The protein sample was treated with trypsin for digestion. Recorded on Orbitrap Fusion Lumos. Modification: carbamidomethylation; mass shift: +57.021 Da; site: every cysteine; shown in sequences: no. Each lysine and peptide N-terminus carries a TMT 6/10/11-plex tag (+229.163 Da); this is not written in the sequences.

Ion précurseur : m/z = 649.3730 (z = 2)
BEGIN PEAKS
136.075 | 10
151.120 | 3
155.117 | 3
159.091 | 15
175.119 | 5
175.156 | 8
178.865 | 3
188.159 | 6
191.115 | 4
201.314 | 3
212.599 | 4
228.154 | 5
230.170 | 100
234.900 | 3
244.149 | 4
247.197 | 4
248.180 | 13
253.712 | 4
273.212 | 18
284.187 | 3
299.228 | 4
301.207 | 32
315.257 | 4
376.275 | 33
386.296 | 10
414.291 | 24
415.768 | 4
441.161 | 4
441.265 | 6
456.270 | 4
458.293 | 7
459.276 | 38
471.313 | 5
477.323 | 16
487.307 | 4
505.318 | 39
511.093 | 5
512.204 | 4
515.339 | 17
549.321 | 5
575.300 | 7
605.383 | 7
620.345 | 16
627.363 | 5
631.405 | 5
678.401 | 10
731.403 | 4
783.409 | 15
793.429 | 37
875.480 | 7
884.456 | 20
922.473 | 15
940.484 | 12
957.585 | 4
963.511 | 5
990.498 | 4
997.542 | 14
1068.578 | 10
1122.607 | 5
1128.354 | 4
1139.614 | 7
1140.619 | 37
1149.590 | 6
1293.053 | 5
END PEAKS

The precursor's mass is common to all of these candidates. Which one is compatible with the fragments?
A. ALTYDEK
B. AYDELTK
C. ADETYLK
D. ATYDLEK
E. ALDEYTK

A: ALTYDEK.

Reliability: 0.99
Explained peaks: 136.075 (imm(Y)), 230.170 (whole tag), 273.212 (a1), 301.207 (b1), 376.275 (y1), 386.296 (a2), 414.291 (b2), 487.307 (y2-H2O), 505.318 (y2), 515.339 (b3), 620.345 (y3), 678.401 (b4), 783.409 (y4), 793.429 (b5), 884.456 (y5), 922.473 (b6), 997.542 (y6)